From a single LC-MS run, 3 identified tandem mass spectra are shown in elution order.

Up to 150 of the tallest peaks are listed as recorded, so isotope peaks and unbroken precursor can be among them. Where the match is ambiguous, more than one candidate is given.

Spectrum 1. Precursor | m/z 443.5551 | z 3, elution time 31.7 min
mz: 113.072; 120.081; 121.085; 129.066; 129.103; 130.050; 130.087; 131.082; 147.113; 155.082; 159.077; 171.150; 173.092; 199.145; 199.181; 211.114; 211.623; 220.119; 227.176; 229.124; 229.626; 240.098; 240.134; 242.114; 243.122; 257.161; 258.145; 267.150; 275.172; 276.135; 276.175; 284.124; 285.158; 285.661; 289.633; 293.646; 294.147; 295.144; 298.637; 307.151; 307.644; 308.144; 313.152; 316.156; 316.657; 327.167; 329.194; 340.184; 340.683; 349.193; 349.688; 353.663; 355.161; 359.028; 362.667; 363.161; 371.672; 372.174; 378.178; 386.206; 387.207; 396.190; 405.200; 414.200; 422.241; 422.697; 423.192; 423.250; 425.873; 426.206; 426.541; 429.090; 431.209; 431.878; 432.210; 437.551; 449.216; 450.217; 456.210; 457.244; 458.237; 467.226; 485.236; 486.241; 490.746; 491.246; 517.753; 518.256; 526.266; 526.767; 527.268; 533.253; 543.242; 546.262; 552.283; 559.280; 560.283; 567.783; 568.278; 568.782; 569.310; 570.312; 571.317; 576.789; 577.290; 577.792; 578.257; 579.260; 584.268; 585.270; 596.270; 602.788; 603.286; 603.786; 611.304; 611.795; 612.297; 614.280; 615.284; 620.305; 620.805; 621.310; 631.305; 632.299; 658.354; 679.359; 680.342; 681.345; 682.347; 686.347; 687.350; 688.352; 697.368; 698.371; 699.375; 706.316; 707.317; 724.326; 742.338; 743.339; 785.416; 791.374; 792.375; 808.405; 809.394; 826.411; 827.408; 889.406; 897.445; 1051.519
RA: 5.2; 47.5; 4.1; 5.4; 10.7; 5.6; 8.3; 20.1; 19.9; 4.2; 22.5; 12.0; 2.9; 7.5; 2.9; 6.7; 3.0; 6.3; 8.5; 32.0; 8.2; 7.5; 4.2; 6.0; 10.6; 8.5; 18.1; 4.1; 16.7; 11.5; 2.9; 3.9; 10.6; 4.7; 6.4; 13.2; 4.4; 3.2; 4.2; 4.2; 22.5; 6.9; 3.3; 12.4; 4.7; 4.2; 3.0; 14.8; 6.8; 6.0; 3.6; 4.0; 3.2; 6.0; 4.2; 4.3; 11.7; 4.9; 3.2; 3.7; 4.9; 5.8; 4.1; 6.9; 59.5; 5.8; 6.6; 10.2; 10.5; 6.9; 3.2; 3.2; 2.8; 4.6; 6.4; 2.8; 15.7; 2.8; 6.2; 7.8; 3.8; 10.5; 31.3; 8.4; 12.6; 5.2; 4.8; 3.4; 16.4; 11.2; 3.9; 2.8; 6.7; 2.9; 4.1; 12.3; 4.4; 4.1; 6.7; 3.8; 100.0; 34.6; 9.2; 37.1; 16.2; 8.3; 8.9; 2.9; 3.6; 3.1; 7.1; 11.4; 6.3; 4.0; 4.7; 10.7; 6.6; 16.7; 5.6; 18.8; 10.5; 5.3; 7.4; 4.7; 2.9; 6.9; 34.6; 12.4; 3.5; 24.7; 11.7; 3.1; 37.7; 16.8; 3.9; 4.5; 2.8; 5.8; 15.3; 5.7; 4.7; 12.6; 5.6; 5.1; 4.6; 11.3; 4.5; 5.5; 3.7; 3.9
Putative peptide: ASTATAEQFFQK
ID confidence: confident, 99%
Not ruled out: none in contention
Formula: C59H89N15O20
Calculated monoisotopic mass: 1327.6408 Da
Bonds covered: 8 of 11
Species: Homo sapiens
Precursor neutral mass: 1327.643 Da
Peak assignments: 120.081 = imm F; 121.085 = imm F 13C; 129.103 = y1-H2O+; 130.087 = y1-NH3+; 131.082 = a2+; 147.113 = y1+; 155.082 = internal TA-H2O; 159.077 = b2+; 173.092 = internal TA; 211.623 = y3++; 242.114 = b3-H2O+; 257.161 = y2-H2O+; 258.145 = y2-NH3+; 267.150 = internal FF-CO; 275.172 = y2+; 276.135 = internal QF; 276.175 = y2+ 13C; 285.158 = y4++; 285.661 = y4++ 13C; 295.144 = internal FF; 313.152 = b4-H2O+; 405.200 = y6-NH3++; 414.200 = b5-H2O+; 422.241 = y3+; 432.210 = b5+; 437.551 = prec-H2O+++; 485.236 = b6-H2O+; 486.241 = b6-H2O+ 13C; 490.746 = y8-H2O++; 491.246 = y8-H2O++ 13C; 526.266 = y9-H2O++; 526.767 = y9-H2O++ 13C; 527.268 = y9-H2O++ 13C2; 552.283 = y4-NH3+; 569.310 = y4+; 570.312 = y4+ 13C; 571.317 = y4+ 13C2; 576.789 = y10-H2O++; 577.290 = y10-H2O++ 13C; 577.792 = y10-H2O++ 13C2; 614.280 = b7-H2O+; 615.284 = b7-H2O+ 13C; 620.305 = y11-H2O++; 620.805 = y11-H2O++ 13C; 621.310 = y11-H2O++ 13C2; 680.342 = y5-NH3+; 681.345 = y5-NH3+ 13C; 682.347 = y5-NH3+ 13C2; 697.368 = y5+; 698.371 = y5+ 13C; 699.375 = y5+ 13C2; 742.338 = b8-H2O+; 743.339 = b8-H2O+ 13C; 808.405 = y6-H2O+; 826.411 = y6+; 827.408 = y6+ 13C; 889.406 = b9-H2O+; 897.445 = y7+; 1051.519 = y9-H2O+

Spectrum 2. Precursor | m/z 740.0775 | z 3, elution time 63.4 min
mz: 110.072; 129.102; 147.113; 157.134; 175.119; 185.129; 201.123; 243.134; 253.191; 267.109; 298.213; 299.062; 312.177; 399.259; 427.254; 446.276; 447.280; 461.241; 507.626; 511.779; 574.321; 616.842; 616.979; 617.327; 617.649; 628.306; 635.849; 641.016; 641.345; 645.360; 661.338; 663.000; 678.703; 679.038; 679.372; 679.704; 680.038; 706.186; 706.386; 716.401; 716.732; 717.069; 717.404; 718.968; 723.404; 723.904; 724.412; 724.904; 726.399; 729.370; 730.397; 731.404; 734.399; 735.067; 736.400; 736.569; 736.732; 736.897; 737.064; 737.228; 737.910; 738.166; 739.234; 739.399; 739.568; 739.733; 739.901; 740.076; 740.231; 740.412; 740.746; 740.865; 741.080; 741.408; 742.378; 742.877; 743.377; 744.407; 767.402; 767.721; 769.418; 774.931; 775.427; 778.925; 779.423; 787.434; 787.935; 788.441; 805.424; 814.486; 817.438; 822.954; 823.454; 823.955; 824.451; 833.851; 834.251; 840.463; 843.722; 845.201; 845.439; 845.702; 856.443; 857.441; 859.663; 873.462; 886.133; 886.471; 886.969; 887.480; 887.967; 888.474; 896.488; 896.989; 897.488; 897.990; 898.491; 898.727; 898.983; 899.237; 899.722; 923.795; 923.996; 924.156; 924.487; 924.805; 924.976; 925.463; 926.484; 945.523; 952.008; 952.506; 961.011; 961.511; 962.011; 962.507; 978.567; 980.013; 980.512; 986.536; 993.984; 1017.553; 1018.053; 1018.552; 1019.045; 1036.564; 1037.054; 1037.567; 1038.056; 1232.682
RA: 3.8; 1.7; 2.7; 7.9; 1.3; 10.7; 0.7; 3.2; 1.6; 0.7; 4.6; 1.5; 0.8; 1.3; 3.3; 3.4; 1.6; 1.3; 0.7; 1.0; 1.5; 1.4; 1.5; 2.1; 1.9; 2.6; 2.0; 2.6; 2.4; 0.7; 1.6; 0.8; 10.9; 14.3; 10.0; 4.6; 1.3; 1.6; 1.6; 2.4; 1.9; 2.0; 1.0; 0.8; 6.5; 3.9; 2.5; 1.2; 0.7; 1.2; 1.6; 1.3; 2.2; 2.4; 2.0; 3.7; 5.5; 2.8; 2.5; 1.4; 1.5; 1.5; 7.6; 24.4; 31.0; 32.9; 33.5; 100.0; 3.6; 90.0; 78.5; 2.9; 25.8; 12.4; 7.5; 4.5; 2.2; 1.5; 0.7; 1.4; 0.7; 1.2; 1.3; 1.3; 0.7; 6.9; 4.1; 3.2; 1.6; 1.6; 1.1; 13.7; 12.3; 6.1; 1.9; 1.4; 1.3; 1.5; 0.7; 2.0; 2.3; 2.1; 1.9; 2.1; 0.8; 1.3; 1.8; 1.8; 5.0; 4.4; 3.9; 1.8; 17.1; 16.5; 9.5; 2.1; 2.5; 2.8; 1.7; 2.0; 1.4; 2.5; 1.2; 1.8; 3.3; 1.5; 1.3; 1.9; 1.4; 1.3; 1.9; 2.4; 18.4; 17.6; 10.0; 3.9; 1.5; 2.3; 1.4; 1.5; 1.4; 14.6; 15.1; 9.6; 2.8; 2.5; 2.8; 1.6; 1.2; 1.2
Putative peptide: ALLEFAQGRPLGPHGLDWLK
ID confidence: confident, 99%
Not ruled out: none in contention
Formula: C104H160N28O26
Calculated monoisotopic mass: 2217.2059 Da
Bonds covered: 13 of 19
Species: Homo sapiens
Precursor neutral mass: 2217.211 Da
Peak assignments: 110.072 = imm H; 129.102 = y1-H2O+; 147.113 = y1+; 157.134 = a2+; 185.129 = b2+; 243.134 = internal LE; 298.213 = b3+; 399.259 = a4+; 427.254 = b4+; 446.276 = y3+; 447.280 = y3+ 13C; 461.241 = internal LEFA; 511.779 = y9++; 574.321 = b5+; 616.842 = y11++; 645.360 = b6+; 678.703 = y18+++; 679.038 = y18+++ 13C; 679.372 = y18+++ 13C2; 679.704 = y18+++ 13C3; 716.401 = y19+++; 716.732 = y19+++ 13C; 717.069 = y19+++ 13C2; 717.404 = y19+++ 13C3; 723.404 = y13++; 723.904 = y13++ 13C; 724.412 = y13++ 13C2; 734.399 = prec-NH3+++; 740.076 = prec+++; 740.412 = prec+++ 13C; 740.746 = prec+++ 13C2; 741.080 = prec+++ 13C3; 744.407 = b14++; 778.925 = y14-NH3++; 779.423 = y14-NH3++ 13C; 787.434 = y14++; 787.935 = y14++ 13C; 788.441 = y14++ 13C2; 822.954 = y15++; 823.454 = y15++ 13C; 823.955 = y15++ 13C2; 824.451 = y15++ 13C3; 886.969 = b17++; 896.488 = y16++; 896.989 = y16++ 13C; 897.488 = y16++ 13C2; 897.990 = y16++ 13C3; 952.008 = y17-H2O++; 952.506 = y17-H2O++ 13C; 961.011 = y17++; 961.511 = y17++ 13C; 962.011 = y17++ 13C2; 962.507 = y17++ 13C3; 980.013 = b18++; 980.512 = b18++ 13C; 986.536 = b9+; 1017.553 = y18++; 1018.053 = y18++ 13C; 1018.552 = y18++ 13C2; 1036.564 = b19++; 1232.682 = y11+

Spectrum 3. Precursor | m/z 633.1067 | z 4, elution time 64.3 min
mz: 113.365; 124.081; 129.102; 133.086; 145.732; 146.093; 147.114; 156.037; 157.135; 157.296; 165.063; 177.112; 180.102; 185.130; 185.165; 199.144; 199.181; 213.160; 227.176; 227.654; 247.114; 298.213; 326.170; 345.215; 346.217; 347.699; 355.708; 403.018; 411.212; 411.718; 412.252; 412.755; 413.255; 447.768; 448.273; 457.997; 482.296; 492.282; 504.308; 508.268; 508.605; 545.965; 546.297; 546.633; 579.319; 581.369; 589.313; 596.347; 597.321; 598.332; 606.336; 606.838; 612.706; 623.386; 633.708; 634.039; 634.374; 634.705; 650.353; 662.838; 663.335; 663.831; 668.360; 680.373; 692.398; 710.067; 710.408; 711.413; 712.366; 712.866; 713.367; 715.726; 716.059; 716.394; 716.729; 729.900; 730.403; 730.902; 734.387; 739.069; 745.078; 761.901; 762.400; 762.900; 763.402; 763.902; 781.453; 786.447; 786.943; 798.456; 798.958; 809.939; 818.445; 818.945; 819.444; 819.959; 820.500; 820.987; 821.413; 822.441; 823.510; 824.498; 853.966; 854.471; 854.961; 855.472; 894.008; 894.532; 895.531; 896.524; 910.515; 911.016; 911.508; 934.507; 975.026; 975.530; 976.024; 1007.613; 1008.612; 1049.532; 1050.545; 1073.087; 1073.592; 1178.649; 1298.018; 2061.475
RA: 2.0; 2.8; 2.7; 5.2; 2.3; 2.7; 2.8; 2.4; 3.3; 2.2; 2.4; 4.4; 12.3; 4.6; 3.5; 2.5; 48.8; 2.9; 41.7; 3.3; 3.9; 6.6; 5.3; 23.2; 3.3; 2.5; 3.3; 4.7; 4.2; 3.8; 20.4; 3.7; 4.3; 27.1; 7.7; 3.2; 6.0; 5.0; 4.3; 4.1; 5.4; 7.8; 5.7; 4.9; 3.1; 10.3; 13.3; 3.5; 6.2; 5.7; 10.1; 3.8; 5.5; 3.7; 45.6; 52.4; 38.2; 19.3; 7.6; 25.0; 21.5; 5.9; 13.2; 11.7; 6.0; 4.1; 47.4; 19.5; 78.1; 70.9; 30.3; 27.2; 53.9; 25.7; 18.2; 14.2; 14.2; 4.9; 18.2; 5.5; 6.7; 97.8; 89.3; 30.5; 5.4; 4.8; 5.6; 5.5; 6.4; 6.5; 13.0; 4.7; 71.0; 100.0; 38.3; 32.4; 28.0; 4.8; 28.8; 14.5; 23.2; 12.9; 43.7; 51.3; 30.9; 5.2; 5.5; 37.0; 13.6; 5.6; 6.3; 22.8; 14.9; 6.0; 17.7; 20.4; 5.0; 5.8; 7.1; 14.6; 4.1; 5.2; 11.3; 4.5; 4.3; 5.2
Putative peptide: ILASPVELALVVM(+15.99)KDLSQNFPTK
ID confidence: confident, 99%
Not ruled out: none in contention
Formula: C115H193N27O34S
Calculated monoisotopic mass: 2528.3924 Da
Bonds covered: 20 of 22
Species: Homo sapiens
Precursor neutral mass: 2528.398 Da
Peak assignments: 129.102 = y1-H2O+; 147.114 = y1+; 157.135 = internal LA-CO; 185.130 = internal LA; 185.165 = internal LV-CO; 199.144 = internal VV; 199.181 = a2+; 213.160 = internal LV; 227.176 = b2+; 247.114 = internal VM(+15.99); 298.213 = b3+; 326.170 = internal PVE; 345.215 = y3+; 346.217 = y3+ 13C; 411.212 = y7++; 411.718 = y7++ 13C; 482.296 = b5+; 492.282 = y4+; 508.268 = y13+++; 508.605 = y13+++ 13C; 545.965 = y14+++; 546.297 = y14+++ 13C; 546.633 = y14+++ 13C2; 581.369 = b6+; 589.313 = y10++; 606.336 = y5+; 650.353 = y17+++; 662.838 = y11++; 663.335 = y11++ 13C; 663.831 = y11++ 13C2; 680.373 = y12-CH4SO++; 692.398 = b7-H2O+; 710.408 = b7+; 711.413 = b7+ 13C; 712.366 = y12++; 712.866 = y12++ 13C; 713.367 = y12++ 13C2; 715.726 = y19+++; 716.059 = y19+++ 13C; 716.394 = y19+++ 13C2; 716.729 = y19+++ 13C3; 729.900 = y13-CH4SO++; 730.403 = y13-CH4SO++ 13C; 730.902 = y13-CH4SO++ 13C2; 734.387 = y6+; 761.901 = y13++; 762.400 = y13++ 13C; 762.900 = y13++ 13C2; 763.402 = y13++ 13C3; 786.447 = y14-CH4SO++; 786.943 = y14-CH4SO++ 13C; 798.456 = b15++; 809.939 = y14-NH3++; 818.445 = y14++; 818.945 = y14++ 13C; 819.444 = y14++ 13C2; 821.413 = y7+; 853.966 = y15++; 854.471 = y15++ 13C; 894.532 = b9+; 895.531 = b9+ 13C; 910.515 = y16++; 934.507 = y8+; 975.026 = y17++; 975.530 = y17++ 13C; 976.024 = y17++ 13C2; 1007.613 = b10+; 1008.612 = b10+ 13C; 1049.532 = y9+; 1073.087 = y19++; 1073.592 = y19++ 13C

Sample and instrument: The sample analysed here came from Homo sapiens. The peptides result from digestion with trypsin. Fragmentation method: HCD.